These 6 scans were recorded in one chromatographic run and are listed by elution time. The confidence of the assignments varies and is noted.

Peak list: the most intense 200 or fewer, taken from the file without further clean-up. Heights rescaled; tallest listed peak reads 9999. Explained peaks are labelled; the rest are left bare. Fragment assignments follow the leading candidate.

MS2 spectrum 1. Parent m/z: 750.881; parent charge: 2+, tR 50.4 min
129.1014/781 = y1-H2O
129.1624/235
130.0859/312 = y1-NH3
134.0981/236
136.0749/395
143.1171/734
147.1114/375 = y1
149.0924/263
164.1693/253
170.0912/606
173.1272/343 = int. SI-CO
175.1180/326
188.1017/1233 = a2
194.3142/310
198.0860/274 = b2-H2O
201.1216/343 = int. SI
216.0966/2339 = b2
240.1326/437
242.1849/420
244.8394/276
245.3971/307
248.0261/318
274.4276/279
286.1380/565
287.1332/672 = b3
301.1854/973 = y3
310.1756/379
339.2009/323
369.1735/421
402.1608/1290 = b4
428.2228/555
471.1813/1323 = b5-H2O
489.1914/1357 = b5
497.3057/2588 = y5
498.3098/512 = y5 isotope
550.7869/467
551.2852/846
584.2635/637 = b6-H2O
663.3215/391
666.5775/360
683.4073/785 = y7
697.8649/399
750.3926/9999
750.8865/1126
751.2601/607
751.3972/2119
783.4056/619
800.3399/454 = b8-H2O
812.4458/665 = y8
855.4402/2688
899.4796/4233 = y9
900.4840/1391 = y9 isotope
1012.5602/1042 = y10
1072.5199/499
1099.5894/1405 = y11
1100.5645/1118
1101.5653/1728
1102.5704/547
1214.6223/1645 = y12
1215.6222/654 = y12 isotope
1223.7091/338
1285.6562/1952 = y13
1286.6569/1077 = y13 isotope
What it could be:
1. [Carbamidomethyl]-SAADSISESVPVGPK | low
Neutral mass: 1499.747 Da

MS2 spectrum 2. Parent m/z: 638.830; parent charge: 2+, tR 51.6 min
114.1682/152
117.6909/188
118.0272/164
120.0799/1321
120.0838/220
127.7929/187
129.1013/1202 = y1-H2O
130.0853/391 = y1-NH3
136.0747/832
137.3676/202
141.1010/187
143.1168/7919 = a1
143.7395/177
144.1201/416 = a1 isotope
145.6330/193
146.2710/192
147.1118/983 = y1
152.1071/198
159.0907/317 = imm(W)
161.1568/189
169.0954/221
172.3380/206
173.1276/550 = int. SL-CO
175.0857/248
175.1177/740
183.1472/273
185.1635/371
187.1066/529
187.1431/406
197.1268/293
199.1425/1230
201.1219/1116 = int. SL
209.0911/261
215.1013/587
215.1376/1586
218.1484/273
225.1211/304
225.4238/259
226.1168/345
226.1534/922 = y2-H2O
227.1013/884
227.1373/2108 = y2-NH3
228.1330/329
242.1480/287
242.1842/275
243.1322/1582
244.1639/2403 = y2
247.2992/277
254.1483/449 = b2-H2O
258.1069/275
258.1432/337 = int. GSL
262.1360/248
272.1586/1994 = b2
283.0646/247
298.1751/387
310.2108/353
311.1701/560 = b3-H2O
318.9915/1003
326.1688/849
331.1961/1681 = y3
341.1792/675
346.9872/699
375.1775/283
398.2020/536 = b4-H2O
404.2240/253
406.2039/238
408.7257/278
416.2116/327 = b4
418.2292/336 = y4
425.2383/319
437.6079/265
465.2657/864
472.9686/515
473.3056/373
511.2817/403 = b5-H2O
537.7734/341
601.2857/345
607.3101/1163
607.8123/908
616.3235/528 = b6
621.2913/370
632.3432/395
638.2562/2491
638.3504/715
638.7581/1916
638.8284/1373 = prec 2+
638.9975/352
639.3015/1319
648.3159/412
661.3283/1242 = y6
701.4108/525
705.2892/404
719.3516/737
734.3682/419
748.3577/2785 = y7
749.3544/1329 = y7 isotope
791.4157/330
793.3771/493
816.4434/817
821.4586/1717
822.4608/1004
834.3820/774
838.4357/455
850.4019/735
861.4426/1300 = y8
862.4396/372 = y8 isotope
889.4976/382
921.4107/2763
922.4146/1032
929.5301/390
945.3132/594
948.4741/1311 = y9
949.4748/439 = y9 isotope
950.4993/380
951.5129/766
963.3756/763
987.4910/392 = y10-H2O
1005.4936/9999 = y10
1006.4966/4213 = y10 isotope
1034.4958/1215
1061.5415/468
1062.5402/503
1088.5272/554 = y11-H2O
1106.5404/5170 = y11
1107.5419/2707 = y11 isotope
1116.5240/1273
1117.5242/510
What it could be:
1. [Carbamidomethyl]-LTGSLSGWSSPK | medium
Neutral mass: 1275.645 Da

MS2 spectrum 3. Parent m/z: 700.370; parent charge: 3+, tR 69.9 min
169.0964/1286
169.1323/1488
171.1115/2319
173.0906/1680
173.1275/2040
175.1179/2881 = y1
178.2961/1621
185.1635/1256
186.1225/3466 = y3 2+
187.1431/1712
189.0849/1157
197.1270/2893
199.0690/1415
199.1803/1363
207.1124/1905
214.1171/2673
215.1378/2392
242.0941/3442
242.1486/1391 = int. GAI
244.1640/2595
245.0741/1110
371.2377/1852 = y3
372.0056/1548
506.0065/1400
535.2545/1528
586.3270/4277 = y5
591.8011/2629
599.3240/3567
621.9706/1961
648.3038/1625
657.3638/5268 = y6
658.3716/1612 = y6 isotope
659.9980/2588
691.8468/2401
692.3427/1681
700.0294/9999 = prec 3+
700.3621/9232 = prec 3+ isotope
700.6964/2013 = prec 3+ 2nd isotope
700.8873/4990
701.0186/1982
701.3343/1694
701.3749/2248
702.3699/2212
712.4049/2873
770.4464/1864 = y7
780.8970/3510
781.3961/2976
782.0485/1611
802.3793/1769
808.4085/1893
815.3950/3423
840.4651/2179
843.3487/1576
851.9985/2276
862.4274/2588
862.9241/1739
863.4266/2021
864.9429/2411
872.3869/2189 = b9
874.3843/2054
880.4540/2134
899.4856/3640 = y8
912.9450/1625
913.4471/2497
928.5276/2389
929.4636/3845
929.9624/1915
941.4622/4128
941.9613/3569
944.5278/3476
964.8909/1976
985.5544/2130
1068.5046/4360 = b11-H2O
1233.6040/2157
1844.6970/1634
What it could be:
1. GSEHVAYGAITLELASQPVR selected as M+1 | fairly high
Elemental formula: C92H148N26O30
Monoisotopic mass: 2097.0855 Da
Backbone bonds with an ion: 7 of 19
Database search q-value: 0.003
Neutral mass: 2098.088 Da (M+1 peak)

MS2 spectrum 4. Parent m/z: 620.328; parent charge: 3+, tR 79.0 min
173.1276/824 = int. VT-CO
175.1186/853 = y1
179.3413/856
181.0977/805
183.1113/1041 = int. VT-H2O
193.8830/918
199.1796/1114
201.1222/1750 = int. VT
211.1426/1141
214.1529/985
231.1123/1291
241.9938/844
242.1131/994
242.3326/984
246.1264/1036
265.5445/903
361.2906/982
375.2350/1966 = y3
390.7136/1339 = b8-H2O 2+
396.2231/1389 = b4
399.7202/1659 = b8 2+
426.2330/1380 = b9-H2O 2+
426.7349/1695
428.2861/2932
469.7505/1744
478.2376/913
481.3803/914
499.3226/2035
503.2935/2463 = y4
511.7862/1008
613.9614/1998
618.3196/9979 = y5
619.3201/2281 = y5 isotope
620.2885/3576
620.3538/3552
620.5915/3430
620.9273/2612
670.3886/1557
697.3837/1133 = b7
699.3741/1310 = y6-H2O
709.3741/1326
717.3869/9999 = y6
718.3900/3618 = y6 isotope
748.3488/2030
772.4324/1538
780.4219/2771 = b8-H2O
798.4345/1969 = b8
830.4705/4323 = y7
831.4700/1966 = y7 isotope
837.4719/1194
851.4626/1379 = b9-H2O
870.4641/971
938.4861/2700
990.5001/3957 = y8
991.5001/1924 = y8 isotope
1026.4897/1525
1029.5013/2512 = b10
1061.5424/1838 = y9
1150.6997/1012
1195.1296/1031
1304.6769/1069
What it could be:
1. GQ[Ammonia-loss]KVTSLTAC[Carbamidomethyl]LVDQSLR | medium
Neutral mass: 1857.962 Da

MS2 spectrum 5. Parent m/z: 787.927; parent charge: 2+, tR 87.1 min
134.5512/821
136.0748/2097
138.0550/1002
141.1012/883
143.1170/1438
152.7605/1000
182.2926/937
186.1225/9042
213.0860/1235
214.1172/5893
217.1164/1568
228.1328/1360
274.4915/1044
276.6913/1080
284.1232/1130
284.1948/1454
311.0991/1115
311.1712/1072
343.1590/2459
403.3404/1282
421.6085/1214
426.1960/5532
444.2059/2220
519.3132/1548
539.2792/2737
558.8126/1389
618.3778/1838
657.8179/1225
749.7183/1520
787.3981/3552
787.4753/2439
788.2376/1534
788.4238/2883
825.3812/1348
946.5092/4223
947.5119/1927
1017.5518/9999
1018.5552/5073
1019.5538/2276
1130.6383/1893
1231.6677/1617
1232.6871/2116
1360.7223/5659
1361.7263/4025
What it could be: no confident match
Neutral mass: 1573.839 Da

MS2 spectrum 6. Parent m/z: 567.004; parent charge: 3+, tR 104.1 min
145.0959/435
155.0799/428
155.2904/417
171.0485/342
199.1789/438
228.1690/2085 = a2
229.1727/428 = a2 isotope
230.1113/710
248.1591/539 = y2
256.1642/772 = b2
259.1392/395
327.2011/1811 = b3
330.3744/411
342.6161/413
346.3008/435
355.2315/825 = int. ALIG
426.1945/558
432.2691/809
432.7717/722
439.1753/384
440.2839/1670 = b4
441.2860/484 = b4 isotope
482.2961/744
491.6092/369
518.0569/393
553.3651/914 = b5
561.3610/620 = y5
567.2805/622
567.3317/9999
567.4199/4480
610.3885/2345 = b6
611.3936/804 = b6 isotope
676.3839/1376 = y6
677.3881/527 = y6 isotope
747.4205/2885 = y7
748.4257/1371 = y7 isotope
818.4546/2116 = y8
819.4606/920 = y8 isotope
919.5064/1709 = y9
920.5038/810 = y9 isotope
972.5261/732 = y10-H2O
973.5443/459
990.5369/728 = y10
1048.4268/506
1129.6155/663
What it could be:
1. [Carbamidomethyl]-VVALIGVATAADTLVTK | medium
Neutral mass: 1697.990 Da

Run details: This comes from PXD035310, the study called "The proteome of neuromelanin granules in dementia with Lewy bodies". Source species: Homo sapiens. Exploratory study of the proteome of neuromelanin granules and the surrounding substantia nigra tissue, isolated by laser microdissection from post-mortem brains of dementia with Lewy bodies cases and healthy controls. Global label-free data-dependent proteomics was validated by targeted parallel reaction monitoring. Digestion of the proteins employed trypsin. Acquired on Orbitrap Fusion Lumos with HCD.